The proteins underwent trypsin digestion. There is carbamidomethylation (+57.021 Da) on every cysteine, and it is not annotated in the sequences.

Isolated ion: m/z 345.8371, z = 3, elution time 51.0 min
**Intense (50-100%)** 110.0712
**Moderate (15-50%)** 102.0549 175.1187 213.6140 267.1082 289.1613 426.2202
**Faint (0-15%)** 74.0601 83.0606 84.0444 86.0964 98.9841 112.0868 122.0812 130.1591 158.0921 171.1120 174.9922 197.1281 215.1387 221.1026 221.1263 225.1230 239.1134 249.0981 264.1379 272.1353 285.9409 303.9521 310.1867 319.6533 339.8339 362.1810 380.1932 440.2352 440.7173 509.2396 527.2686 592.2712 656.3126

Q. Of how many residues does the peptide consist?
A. 8 residues.

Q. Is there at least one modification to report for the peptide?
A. The answer is no.

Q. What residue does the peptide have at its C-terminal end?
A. R = arginine.

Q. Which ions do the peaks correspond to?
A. 74.06: T immonium, 84.04: E-H2O immonium, 86.10: L/I immonium, 102.05: E immonium, 110.07: H immonium, 112.09: R-NH3 immonium, 158.09: y1-NH3, 175.12: y1, 213.61: y3++, 239.11: a2, 249.10: b2-H2O, 264.14: y4++, 267.11: b2, 272.14: y2-NH3, 289.16: y2, 319.65: y5-H2O++, 339.83: precursor-H2O+++, 362.18: b3-H2O, 380.19: b3, 426.22: y3, 440.72: y7-H2O++, 509.24: b4, 527.27: y4, 592.27: b5-H2O, 656.31: y5

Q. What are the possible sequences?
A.
- HELETHNR	secure, 99%

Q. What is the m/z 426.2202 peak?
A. mz=426.2202; ion=y3; description=the last 3 residues (HNR), charge 1+